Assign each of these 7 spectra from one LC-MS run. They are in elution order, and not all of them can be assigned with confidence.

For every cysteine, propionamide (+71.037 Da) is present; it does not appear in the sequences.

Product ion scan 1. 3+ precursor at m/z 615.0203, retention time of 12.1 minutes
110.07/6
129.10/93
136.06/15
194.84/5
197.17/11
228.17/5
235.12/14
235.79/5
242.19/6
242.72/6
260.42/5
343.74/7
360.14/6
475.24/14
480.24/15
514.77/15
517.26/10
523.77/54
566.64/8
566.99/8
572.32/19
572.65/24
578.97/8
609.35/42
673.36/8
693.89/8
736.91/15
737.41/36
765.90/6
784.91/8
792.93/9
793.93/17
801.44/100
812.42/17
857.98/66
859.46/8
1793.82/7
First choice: unidentified

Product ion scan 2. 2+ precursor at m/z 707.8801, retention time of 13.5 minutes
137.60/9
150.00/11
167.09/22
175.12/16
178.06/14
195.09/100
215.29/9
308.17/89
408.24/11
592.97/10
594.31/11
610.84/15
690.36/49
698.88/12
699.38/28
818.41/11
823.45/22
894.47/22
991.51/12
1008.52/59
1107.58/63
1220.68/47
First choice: none found

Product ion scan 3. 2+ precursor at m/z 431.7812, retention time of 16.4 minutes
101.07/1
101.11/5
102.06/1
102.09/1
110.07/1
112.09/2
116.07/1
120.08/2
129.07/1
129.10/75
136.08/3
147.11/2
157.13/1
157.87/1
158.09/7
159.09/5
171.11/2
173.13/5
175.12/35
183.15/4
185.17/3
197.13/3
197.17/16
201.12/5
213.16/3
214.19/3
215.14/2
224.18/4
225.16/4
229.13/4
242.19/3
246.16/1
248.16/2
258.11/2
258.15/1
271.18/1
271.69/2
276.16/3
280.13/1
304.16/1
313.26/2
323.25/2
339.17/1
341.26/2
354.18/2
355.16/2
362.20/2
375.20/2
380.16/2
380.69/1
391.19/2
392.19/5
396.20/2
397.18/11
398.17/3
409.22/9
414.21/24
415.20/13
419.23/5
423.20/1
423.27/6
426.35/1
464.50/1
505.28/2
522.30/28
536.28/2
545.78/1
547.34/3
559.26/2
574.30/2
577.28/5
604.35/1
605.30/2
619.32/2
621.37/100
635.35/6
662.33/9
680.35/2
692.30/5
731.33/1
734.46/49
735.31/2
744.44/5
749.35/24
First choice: KIVLYAR
Confidence in the match: 98%
Calculated mass: 861.5436 Da | Intensity explained: 49% | Residues whose order the peaks leave open: none
Marked peaks: 101.11: a1; 112.09: imm(R-NH3); 136.08: imm(Y); 158.09: y1-NH3; 175.12: y1; 185.17: int IV-CO; 213.16: int IV; 214.19: a2; 224.18: b2-H2O; 225.16: b2-NH3; 229.13: y2-NH3; 242.19: b2; 246.16: y2; 313.26: a3; 323.25: b3-H2O; 341.26: b3; 392.19: y3-NH3; 409.22: y3; 423.27: precursor-NH3++; 505.28: y4-NH3; 522.30: y4; 621.37: y5; 734.46: y6

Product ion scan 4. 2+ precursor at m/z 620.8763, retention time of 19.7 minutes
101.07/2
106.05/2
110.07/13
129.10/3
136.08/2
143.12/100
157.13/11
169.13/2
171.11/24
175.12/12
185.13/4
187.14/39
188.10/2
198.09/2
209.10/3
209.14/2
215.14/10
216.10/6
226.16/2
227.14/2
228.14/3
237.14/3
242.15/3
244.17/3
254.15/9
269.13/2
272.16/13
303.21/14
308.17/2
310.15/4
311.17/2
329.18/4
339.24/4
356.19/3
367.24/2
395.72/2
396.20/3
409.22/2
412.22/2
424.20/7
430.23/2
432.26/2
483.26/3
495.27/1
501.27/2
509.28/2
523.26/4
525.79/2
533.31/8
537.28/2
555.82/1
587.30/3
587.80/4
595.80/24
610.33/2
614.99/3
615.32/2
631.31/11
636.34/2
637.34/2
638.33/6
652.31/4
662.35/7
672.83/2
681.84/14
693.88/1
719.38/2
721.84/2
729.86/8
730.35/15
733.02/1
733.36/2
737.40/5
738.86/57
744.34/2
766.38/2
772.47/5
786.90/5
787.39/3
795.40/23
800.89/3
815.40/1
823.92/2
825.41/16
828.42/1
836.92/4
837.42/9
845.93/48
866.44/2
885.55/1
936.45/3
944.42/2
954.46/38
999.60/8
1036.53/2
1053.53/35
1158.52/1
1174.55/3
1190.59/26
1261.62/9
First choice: not identified
Seems to contain ions of: GITINTAHVEYETEKR, 3+, precursor 620.99. Ions: 171.11: b2; 175.12: y1; 272.16: b3; 303.21: y2; 533.31: y4; 662.35: y5; 825.41: y6; 954.46: y7; 1053.53: y8; 1190.59: y9; 1261.62: y10

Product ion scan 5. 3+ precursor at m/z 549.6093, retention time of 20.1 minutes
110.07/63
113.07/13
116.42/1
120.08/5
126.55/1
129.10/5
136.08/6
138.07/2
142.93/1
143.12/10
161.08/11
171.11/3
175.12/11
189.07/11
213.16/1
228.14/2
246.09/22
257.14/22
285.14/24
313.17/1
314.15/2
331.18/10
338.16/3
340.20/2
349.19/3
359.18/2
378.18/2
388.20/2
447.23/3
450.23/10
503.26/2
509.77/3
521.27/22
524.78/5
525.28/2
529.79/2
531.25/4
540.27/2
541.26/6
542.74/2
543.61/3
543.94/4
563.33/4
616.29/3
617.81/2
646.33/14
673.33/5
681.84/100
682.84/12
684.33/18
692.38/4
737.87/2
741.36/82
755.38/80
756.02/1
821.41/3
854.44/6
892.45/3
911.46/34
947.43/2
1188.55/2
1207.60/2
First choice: unassigned
Seems to contain ions of: GMGLGYATSSR, 2+, precursor 550.26. Ions: 175.12: y1; 189.07: b2; 246.09: b3; 349.19: y3; 359.18: b4; 450.23: y4; 521.27: y5; 684.33: y6; 741.36: y7; 854.44: y8; 911.46: y9

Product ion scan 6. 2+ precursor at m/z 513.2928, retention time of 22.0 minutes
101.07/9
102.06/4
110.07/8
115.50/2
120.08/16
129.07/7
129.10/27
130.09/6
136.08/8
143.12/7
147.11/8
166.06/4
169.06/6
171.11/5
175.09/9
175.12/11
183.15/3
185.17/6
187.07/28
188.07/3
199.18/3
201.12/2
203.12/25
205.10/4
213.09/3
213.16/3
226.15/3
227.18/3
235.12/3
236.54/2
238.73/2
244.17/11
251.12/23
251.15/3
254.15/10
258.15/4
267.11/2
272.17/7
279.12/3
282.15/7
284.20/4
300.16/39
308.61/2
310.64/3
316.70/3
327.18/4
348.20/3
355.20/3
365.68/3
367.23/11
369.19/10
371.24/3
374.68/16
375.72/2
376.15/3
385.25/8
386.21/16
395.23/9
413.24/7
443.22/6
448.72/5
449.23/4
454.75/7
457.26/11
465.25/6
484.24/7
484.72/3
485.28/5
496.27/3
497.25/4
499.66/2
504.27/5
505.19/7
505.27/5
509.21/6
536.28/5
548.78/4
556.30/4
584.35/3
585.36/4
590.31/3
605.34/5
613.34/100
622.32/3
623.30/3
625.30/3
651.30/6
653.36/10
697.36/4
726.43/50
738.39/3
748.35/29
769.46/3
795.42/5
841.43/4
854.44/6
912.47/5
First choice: EGLLVGAPNR
Confidence in the match: 90%
Calculated mass: 1024.5665 Da | Intensity explained: 41% | Residues whose order the peaks leave open: E1-G2, V5-G6, P8-N9
Marked peaks: 102.06: a1; 169.06: b2-H2O; 175.12: y1; 187.07: b2; 272.17: a3; 282.15: b3-H2O; 284.20: int GLL; 300.16: b3; 355.20: y7-NH3++; 369.19: y3-NH3; 385.25: a4; 386.21: y3; 395.23: b4-H2O; 413.24: b4; 457.26: y4; 497.25: y5-NH3; 613.34: y6; 726.43: y7

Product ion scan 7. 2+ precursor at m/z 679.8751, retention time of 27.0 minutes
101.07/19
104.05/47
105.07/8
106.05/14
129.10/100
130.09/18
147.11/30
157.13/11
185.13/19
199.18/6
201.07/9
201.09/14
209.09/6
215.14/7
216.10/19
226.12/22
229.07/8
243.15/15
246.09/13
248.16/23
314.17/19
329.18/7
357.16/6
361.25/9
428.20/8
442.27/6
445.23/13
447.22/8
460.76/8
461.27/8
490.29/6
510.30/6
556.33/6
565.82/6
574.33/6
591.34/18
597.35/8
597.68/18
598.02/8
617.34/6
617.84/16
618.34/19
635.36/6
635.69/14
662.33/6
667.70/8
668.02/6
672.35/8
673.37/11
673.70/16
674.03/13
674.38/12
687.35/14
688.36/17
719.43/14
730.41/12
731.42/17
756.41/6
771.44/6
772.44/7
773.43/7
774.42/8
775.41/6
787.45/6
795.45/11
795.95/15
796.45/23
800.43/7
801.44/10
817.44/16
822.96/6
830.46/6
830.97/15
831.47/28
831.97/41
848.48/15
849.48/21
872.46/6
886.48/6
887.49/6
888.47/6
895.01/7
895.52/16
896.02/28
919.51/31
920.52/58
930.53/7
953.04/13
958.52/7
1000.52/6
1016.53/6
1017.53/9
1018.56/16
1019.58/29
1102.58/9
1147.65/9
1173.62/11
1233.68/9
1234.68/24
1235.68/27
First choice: unidentified
Seems to contain ions of: MNKAELISQVAEKTELTK, 3+, precursor 678.37. Ions: 147.11: y1; 246.09: b2; 248.16: y2; 361.25: y3; 445.23: b4; 490.29: y4; 591.34: y5; 719.43: y6; 800.43: b7; 848.48: y7; 919.51: y8; 1233.68: y11

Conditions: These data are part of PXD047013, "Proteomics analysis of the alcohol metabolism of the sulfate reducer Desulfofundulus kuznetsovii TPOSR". Sample from Desulfofundulus sp. TPOSR. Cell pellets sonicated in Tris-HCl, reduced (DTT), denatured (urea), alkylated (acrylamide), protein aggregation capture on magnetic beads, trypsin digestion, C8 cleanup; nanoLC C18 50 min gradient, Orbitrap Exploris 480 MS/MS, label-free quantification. Proteins were digested with trypsin. These are HCD spectra acquired on Orbitrap Exploris 480.